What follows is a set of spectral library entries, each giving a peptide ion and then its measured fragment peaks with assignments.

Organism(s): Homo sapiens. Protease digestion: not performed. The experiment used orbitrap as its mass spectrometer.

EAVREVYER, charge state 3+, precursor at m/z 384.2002
84.045 17 imm(E-H2O)
84.082 2
86.097 11
88.041 1
96.966 1
101.879 2
102.055 25 a1
104.107 7
110.072 2
112.087 7 imm(R-NH3)
115.087 4
116.071 5
127.087 13
129.102 5
129.113 1 imm(R)
136.076 31 imm(Y)
143.118 2
155.082 23
157.108 4 y1-H2O
158.092 5 y1-NH3
159.078 1
173.092 6 a2
174.130 1
175.119 45 y1
183.077 7 b2-H2O
183.113 6
185.105 2
190.574 1
216.782 8
219.627 8 b4-H2O(2+)
224.105 3
228.455 1
234.116 1 y3(2+)
239.150 1
242.113 3
247.368 1
254.148 8
256.175 1 internal VR
258.153 1
261.108 1
265.118 6 internal YE-CO
269.125 4
282.146 3 b3-H2O
286.151 19 y2-H2O
287.136 1 y2-NH3
293.113 5 internal YE
297.684 1
298.224 1
304.162 23 y2
312.180 1
317.687 3
319.687 2
338.150 1
339.215 6
345.251 2
357.225 8
362.873 3
367.140 9
396.760 1
408.211 4
411.247 4
432.188 5
438.246 42 b4-H2O
450.200 6 y3-NH3
466.750 8 y7-H2O(2+)
467.224 100 y3
476.691 2
502.276 2
523.312 2
525.332 3
537.320 2
539.294 30
566.292 7 y4
567.289 79 b5-H2O
600.344 5
611.366 1
612.364 20
634.363 6
638.360 7
666.351 8 b6-H2O
677.324 9 y5-H2O
695.336 6 y5
823.488 9
833.424 22 y6-H2O
851.436 53 y6
950.505 35 y7
1021.547 23 y8
Estimated probability: 0.99